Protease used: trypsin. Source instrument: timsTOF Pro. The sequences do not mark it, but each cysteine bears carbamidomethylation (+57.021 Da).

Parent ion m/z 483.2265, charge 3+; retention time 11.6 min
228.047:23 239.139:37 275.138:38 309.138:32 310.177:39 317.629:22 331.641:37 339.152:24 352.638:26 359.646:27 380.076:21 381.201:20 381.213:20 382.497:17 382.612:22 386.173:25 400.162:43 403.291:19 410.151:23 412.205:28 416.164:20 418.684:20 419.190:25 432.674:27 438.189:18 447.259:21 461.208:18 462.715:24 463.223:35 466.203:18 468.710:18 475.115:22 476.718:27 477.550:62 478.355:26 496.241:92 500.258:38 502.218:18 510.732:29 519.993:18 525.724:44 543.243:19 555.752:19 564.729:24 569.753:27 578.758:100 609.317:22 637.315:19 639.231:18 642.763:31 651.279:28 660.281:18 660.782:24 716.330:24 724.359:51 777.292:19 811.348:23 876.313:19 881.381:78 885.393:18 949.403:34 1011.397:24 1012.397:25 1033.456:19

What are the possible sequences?
1. KYHAHDEAN(+0.98)AYK (confidence 99%)

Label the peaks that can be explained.
578.758 y10++ | 496.241 y4 | 881.381 b7 | 477.550 precursor-NH3+++ | 525.724 b9-NH3++ | 310.177 y2 | 275.138 b2-NH3 | 500.258 b4 | 642.763 b11-NH3++ | 412.205 b3-NH3 | 651.279 b11++ | 476.718 b8++ | 569.753 b10++ | 386.173 y10+++ | 660.782 y11++ isotope | 811.348 y7 | 381.213 y3 | 637.315 b5 | 660.281 y11++